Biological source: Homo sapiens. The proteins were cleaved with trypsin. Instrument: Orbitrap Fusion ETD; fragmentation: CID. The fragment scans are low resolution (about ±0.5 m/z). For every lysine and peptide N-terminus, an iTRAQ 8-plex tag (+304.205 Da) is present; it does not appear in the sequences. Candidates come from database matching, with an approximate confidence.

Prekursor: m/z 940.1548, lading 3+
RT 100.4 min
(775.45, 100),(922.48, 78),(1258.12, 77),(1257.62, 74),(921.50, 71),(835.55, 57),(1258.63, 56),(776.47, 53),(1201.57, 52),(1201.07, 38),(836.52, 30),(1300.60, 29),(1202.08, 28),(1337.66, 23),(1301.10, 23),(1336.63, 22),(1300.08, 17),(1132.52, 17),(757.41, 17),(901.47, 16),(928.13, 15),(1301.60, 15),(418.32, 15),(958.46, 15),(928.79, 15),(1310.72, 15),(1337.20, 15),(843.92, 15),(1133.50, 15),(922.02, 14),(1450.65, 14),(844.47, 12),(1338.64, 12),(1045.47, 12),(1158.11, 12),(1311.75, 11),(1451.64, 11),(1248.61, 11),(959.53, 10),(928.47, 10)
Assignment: ISSSKGSLGGGFSSGGFSGGSFSR
How sure: 90%
Modifications: only the fixed ones
Elemental formula: C108[13C]14H192N34[15N]2O40
Calculated mass: 2817.4507 Da
Precursor error: -2.9 ppm
Protein match: Keratin, type I cytoskeletal 10 (KRT10, P13645)
Annotation: b1 at 418.32; b12^2 at 843.92; y9 at 901.47; b14-H2O^2 at 922.02; y10 at 958.46; y11 at 1045.47; y12 at 1132.52; y12 iso1 at 1133.50; y23^2 at 1201.57; y14 at 1336.63; y16 at 1450.65; y16 iso1 at 1451.64